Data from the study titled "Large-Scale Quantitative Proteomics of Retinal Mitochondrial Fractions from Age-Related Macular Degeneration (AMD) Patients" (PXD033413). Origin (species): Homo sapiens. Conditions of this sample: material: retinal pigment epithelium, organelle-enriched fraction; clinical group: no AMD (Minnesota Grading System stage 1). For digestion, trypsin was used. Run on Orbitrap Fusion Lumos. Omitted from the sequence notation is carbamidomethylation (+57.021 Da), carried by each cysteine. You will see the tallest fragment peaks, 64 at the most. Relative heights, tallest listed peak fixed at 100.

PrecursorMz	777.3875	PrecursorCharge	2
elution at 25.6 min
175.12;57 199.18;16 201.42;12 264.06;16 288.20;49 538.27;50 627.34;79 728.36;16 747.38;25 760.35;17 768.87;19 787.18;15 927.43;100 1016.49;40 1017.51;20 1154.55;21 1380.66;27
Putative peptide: LIERDPYEHPER
ID confidence: 90%
Chemical formula: C68H104N20O22; Precursor mass error: -1.9 ppm; Matched intensity: 55%; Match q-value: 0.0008; Protein match: Tyrosine-protein phosphatase non-receptor type 23 (PTPN23, Q9H3S7); Location: 1159-1170; Organism: Homo sapiens; Observed mass: 1552.760 Da
Fragment ions: 175.12 y1 | 538.27 y4 | 927.43 y7 | 627.34 b5 | 199.18 a2 | 768.87 p-NH3²⁺